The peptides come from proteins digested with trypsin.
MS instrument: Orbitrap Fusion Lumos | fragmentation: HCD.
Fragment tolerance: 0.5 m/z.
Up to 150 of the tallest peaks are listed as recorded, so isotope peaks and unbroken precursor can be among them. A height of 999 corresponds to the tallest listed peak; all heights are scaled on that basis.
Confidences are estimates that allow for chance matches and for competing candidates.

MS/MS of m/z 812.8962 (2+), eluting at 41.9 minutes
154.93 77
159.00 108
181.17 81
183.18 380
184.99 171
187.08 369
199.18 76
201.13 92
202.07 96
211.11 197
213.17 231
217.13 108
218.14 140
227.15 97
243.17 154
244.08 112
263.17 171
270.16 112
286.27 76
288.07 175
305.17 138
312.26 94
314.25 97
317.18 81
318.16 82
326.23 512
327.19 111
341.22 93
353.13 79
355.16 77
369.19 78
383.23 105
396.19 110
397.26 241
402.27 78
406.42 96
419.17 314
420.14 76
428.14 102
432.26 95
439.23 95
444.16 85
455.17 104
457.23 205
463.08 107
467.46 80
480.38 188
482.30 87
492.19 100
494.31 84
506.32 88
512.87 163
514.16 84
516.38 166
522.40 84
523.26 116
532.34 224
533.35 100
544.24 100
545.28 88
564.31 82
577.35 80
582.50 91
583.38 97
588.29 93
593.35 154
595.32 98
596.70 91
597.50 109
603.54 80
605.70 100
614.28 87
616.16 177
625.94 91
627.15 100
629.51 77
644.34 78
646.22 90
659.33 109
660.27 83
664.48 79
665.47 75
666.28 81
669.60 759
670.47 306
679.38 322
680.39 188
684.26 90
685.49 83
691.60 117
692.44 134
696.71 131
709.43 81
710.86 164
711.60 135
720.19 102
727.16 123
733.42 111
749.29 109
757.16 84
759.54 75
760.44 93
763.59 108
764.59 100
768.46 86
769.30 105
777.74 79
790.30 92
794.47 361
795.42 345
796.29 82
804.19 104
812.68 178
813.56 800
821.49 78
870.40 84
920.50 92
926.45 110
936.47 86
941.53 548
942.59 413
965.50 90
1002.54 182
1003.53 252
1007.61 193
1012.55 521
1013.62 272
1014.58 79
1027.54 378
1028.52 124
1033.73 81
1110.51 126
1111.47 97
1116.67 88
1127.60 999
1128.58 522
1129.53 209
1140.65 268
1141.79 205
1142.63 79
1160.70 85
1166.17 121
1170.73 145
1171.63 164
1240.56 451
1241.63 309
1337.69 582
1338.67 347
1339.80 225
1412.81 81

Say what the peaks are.
  218.14 y2 +AK
  305.17 y3 +S
  419.17 y4 +N
  532.34 y5 +L
  679.38 y6 +F
  794.47 y7 +D
  941.53 y8 +F
  1012.55 y9 +A
  1127.60 y10 +D
  564.31 y10 2+
  1240.56 y11 +L
  1337.69 y12 +P
  669.60 y12 2+
  187.08 b2 +GE
  288.07 b3 +T
  684.26 b7
  201.13 y2-NH3
  402.27 y4-NH3
  1110.51 y10-NH3
  270.16 b3-H2O
  595.32 b6-H2O
  159.00 a2
  804.19 prec-H2O 2+
  420.14 y4 isotope
  533.35 y5 isotope
  680.39 y6 isotope
  942.59 y8 isotope
  1013.62 y9 isotope
  1111.47 y10-NH3 isotope
  1128.58 y10 isotope
  1241.63 y11 isotope
  1338.67 y12 isotope

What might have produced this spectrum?
GETPLDAFDFLNSAK
Certainty: 99%

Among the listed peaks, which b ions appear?
b2, b3 and b7.

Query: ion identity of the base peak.
Identity of m/z 1127.60: y10 - the last 10 residues (DAFDFLNSAK), charge 1+.

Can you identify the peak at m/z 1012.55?
That's y9 at m/z 1012.55, in other words the last 9 residues (AFDFLNSAK), charge 1+.

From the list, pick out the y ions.
y2, y3, y4, y5, y6, y7, y8, y9, y10, y11 and y12.